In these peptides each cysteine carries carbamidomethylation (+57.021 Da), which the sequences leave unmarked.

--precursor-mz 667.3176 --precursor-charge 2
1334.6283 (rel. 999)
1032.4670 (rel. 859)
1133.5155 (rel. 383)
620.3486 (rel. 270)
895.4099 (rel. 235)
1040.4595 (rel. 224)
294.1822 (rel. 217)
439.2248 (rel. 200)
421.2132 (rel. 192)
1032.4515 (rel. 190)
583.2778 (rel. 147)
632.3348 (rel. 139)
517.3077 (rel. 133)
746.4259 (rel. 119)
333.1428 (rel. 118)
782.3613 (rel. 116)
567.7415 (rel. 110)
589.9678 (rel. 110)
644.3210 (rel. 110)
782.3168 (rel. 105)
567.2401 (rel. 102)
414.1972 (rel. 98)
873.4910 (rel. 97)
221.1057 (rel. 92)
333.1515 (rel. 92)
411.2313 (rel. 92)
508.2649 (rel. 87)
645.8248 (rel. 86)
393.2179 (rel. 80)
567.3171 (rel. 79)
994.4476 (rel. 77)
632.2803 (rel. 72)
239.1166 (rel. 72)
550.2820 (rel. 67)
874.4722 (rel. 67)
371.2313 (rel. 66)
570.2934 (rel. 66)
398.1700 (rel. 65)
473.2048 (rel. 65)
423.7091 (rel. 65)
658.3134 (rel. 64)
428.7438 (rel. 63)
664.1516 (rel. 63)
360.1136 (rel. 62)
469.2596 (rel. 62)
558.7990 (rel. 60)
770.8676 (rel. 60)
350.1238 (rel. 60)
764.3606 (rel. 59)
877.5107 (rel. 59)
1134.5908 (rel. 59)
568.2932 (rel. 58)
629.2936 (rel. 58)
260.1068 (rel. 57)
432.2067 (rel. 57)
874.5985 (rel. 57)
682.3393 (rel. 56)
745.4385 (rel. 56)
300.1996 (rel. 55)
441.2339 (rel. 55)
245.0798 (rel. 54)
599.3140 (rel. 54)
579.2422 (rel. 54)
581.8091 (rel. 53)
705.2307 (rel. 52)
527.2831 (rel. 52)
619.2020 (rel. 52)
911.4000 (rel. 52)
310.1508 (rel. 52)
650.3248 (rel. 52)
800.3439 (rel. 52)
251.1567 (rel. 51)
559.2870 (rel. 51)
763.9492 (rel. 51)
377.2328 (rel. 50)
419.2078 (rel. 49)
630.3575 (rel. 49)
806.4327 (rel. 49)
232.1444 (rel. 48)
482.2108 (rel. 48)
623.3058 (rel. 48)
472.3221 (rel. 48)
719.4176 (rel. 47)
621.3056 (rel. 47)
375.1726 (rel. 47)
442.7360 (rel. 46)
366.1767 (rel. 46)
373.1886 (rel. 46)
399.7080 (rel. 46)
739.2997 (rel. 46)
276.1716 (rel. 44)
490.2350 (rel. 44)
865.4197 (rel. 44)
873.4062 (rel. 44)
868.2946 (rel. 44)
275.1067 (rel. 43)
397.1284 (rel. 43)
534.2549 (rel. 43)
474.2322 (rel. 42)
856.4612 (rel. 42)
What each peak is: 276.1716 y2-H2O, 294.1822 y2, 366.1767 int. HLD, 421.2132 b4-H2O, 439.2248 b4, 534.2549 y4-H2O, 658.3134 precursor-H2O²⁺, 764.3606 b7-H2O, 782.3168 y6, 782.3613 b7, 895.4099 y7, 911.4000 b8, 1032.4670 y8, 1040.4595 b9, 1133.5155 y9
Top hit: SLTHLDDT(fo)EFK (prob. 0.90)
Precursor mass error: +0.7 ppm | Cleavages seen: 7 of 10 | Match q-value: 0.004 | Neutral mass: 1332.621 Da | Residues whose order the peaks leave open: S1-L2, F10-K11

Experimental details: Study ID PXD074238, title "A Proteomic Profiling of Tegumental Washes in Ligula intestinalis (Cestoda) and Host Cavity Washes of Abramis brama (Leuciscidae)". Sample conditions: extract: PBS wash with protease inhibitors. Digestion: trypsin. Instrument: timsTOF Pro.